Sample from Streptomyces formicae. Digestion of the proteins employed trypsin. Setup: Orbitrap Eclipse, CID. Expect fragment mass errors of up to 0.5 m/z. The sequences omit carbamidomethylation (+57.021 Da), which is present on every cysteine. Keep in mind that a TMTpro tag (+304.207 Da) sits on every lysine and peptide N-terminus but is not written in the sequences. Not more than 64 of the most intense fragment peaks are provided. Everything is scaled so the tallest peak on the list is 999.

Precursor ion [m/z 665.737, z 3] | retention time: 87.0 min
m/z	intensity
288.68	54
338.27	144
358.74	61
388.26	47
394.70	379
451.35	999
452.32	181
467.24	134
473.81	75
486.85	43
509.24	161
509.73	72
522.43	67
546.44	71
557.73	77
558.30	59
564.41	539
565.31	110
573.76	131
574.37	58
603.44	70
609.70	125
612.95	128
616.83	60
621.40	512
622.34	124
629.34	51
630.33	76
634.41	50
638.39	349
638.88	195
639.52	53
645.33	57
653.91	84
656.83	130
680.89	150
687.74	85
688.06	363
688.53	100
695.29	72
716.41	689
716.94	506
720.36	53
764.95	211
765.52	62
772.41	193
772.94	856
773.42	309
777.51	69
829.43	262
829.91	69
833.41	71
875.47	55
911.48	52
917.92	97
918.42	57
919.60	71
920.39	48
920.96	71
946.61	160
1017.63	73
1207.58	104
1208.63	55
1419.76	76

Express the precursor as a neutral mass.
First m/z − 1.00728, then × 3: 1994.189 Da.

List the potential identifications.
LTGGTVIAEEVGLK (99%)

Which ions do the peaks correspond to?
451.35	y1
564.41	y2
621.40	y3
720.36	y4
1419.76	y11
833.41	b6
946.61	b7
473.81	b7^2+
1017.63	b8
509.24	b8^2+
573.76	b9^2+
638.39	b10^2+
688.06	b11^2+
716.41	b12^2+
772.94	b13^2+
546.44	y2-18
603.44	y3-18
558.30	b3-18
629.34	b10-18^2+
452.32	y1 isotope
565.31	y2 isotope
622.34	y3 isotope

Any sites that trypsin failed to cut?
Zero.

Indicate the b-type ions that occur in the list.
b6, b7, b8, b9, b10, b11, b12 and b13.